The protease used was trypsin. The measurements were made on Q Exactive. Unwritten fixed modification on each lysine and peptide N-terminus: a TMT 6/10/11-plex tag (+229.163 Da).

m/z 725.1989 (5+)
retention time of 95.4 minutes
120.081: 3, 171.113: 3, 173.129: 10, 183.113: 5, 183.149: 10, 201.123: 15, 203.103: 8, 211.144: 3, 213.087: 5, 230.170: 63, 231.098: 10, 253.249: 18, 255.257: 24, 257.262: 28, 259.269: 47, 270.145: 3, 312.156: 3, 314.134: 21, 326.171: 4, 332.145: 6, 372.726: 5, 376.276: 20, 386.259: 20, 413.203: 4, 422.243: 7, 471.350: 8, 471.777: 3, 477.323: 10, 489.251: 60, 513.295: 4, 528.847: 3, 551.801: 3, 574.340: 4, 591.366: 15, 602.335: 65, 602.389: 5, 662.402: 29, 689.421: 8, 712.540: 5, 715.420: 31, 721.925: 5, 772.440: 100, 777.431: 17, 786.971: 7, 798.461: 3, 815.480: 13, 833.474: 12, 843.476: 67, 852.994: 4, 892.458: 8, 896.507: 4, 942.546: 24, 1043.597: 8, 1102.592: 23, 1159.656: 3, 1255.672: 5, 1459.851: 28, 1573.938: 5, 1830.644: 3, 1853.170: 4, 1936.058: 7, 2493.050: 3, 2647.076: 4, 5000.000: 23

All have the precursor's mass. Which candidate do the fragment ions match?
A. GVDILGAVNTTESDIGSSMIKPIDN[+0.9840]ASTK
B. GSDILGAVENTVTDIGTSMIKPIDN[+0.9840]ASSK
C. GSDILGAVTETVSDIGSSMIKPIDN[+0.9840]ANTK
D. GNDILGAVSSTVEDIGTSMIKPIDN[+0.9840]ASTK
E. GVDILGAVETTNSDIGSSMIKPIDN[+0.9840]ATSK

Option C: GSDILGAVTETVSDIGSSMIKPIDN[+0.9840]ANTK.

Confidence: 99%
Ions assigned:
mz,ion
171.11,int. LG
173.13,int. VT-28
183.11,int. VT-18
183.15,int. PI-28
201.12,int. VT
203.10,int. TE-28
211.14,int. PI
213.09,int. TE-18
230.17,intact tag
231.10,int. TE
314.13,int. TET-18
326.17,int. PID
332.15,int. TET
376.28,y1
471.35,int. IK
477.32,y2
489.25,b3
551.80,y8^2
574.34,y3-17
591.37,y3
602.34,b4
602.39,int. MIK
662.40,y4
689.42,int. SMIK
715.42,b5
772.44,b6
777.43,y5
786.97,y10^2
815.48,a7
843.48,b7
892.46,y6
942.55,b8
1043.60,b9
1102.59,y8
1255.67,b11-18
1459.85,y9